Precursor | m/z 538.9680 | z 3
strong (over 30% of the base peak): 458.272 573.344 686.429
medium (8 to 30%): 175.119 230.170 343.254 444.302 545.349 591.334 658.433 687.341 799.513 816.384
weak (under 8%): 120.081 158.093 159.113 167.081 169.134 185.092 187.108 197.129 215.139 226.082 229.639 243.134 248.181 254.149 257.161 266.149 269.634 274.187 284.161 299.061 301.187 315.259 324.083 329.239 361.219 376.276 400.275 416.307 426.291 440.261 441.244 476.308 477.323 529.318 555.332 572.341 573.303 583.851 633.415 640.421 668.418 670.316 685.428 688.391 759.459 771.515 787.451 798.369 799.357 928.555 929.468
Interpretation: [TMT6plex]-LTELLENDPSVR [99%]
Modifications: a TMT 6/10/11-plex tag on the N-terminus
Calculated mass: 1613.8827 Da
Mass error: -0.4 ppm
Share of listed intensity explained: 85%
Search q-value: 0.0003
Source protein: Proton-coupled zinc antiporter SLC30A9, mitochondrial (SLC30A9, Q6PML9)
Position in protein: 462-473
Species: Homo sapiens
Ions assigned:
158.093 y1-NH3
159.113 int SV-CO
167.081 int PS-H2O
175.119 y1
185.092 int PS
187.108 int SV
215.139 int EL-CO
229.639 y4^2
230.170 intact tag
243.134 int EL
257.161 y2-NH3
266.149 int PSV-H2O
274.187 y2
284.161 int PSV
315.259 a1
343.254 b1
361.219 y3
416.307 a2
426.291 b2-H2O
440.261 y4-H2O
441.244 y4-NH3
444.302 b2
458.272 y4
545.349 a3
555.332 b3-H2O
573.303 y5
573.344 b3
658.433 a4
668.418 b4-H2O
670.316 y6-NH3
686.429 b4
687.341 y6
771.515 a5
798.369 y7-H2O
799.357 y7-NH3
799.513 b5
816.384 y7
928.555 b6
929.468 y8
Further peaks fit a co-eluting peptide: [TMT6plex]-VFDPVPVGVTK[TMT6plex] (3+), giving y1 376.276, b2 476.308, y2 477.323, b3 591.334, y4 633.415, b4 688.391, b5 787.451

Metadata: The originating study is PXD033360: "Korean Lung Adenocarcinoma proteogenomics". Material from Homo sapiens was analysed. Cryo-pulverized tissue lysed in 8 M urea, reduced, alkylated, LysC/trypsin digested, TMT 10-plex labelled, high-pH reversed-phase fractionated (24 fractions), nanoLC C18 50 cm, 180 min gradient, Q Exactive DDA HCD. Experimental condition: material: lung tissue; clinical group: never-smoker lung adenocarcinoma without EGFR or ALK alteration; extract: tryptic peptides, high-pH reversed-phase fraction, global proteome; fraction: 14. Enzyme: trypsin. Acquired on Q Exactive with HCD.